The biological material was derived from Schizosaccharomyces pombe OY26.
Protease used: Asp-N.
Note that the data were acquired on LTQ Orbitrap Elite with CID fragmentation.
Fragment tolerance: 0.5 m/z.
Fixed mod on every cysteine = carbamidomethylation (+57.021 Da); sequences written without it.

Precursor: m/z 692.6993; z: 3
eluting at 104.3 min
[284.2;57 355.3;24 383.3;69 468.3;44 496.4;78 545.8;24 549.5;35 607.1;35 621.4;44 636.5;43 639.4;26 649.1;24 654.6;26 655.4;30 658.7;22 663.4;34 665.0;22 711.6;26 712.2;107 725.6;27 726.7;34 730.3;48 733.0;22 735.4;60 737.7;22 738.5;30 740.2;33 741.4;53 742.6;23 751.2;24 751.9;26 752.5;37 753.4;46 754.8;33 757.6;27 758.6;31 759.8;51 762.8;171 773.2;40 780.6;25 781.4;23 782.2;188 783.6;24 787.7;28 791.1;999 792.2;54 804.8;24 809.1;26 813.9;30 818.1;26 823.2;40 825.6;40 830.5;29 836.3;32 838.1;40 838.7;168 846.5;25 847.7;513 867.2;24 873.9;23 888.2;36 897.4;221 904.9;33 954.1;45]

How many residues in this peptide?
18 residues in total.

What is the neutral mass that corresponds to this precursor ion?
2075.076 Da, where the mass equals 3 times (m/z − 1.00728).

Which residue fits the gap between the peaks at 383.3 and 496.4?
The spacing of 113.1 matches leucine or isoleucine (L/I), whose residue mass is 113.1.

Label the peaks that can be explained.
791.1 is y13²⁺; 847.7 is y14²⁺; 897.4 is y15²⁺; 782.2 is y13-H2O²⁺ or y13-NH3²⁺; 762.8 is y12²⁺; 838.7 is y14-H2O²⁺ or y14-NH3²⁺; 712.2 is y11²⁺; 496.4 is b5; 383.3 is b4; 284.2 is b3

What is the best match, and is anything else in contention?
GLLVLGTPLDWPESKKYC (99%)